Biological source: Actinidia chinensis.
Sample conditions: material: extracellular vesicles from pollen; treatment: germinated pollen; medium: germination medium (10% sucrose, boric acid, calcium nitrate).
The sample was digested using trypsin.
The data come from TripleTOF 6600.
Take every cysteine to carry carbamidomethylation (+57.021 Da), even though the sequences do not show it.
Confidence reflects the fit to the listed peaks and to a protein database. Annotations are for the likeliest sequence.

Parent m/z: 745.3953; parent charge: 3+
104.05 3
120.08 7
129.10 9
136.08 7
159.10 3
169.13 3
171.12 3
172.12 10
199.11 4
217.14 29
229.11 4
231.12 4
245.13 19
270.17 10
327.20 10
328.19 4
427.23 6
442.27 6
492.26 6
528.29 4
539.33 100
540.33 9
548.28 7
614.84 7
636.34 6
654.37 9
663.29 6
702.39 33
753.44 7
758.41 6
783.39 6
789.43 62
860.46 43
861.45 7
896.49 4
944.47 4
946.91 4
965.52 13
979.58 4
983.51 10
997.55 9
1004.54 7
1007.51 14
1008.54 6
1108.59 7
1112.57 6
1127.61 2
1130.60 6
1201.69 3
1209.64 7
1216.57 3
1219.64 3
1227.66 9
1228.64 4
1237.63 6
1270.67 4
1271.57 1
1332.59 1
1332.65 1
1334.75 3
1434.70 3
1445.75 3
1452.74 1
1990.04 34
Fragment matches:
mz,ion
442.27,y4
539.33,y5
270.17,y5^2+
702.39,y6
789.43,y7
860.46,y8
1007.51,y9
1108.59,y10
1237.63,y11
896.49,y16^2+
1990.04,y18
245.13,b2
997.55,b9
1227.66,b11
1445.75,b13
1209.64,b11-18
217.14,a2
199.11,internal-PT
231.12,internal-MV
327.20,internal-PTK
328.19,internal-VVE
654.37,internal-PTKPMV
104.05,Imm-M
120.08,Imm-F
Hits:
1) MIPTKPMVVETFASYPPLGR	99%
PTMs: none
Formula: C103H164N24O27S2
Backbone bonds with an ion: 10 of 19
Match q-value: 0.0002
Order not fixed by the main ion series: M1-I2, P3-T4, K5-V9, P17-R20